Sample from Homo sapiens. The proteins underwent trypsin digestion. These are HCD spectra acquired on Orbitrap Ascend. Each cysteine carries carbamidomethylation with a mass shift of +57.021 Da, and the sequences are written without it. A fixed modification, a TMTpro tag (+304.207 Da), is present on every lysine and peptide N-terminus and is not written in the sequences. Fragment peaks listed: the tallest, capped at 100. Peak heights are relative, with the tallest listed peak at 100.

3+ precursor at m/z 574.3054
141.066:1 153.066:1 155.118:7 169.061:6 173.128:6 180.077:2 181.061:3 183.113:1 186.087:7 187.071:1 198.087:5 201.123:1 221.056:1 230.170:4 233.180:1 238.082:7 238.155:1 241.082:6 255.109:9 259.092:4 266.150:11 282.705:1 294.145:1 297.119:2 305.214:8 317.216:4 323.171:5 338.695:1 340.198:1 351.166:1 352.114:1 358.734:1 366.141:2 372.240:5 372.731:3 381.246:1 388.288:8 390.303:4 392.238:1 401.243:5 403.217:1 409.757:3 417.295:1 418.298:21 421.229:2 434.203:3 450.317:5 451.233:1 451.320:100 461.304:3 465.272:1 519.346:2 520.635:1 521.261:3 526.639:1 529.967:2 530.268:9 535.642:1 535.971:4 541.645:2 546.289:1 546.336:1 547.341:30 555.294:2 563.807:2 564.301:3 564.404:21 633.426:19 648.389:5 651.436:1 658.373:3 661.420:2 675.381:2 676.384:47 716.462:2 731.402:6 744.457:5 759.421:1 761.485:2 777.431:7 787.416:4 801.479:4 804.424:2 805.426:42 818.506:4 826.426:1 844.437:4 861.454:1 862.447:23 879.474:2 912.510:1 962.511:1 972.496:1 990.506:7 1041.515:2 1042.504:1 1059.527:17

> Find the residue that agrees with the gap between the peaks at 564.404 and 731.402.
That is a gap of 166.998, so it matches serine (S) with phosphorylation (residue mass 166.998).

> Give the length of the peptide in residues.
It contains 9 residues.

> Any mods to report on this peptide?
Yes - phosphorylation on S7.

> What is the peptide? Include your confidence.
LEEEGQS[Phospho]LK, 0.99

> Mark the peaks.
451.32 y1 +K, 564.40 y2 +L, 282.71 y2++, 731.40 y3 +S[Phospho], 418.30 b1 +L, 547.34 b2 +E, 676.38 b3 +E, 805.43 b4 +E, 862.45 b5 +G, 990.51 b6 +Q, 633.43 y3-H3PO4, 317.22 y3-H3PO4++, 761.49 y4-H3PO4, 381.25 y4-H3PO4++, 421.23 y4-H2O++, 818.51 y5-H3PO4, 409.76 y5-H3PO4++, 658.37 b3-H2O, 787.42 b4-H2O, 844.44 b5-H2O, 972.50 b6-H2O, 1059.53 b7-H3PO4, 390.30 a1, 519.35 a2, 648.39 a3, 777.43 a4, 962.51 a6, 541.65 precursor-H3PO4+++, 169.06 int. EG-H2O, 186.09 int. GQ, 187.07 int. EG, 241.08 int. EE-H2O, 259.09 int. EE, 305.21 intact tag

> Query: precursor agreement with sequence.
The deviation from the calculated m/z of 574.3053 is +0.1 ppm.

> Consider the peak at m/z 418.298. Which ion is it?
The ion observed at m/z 418.298 is b1. It represents the first residue (L), charge 1+.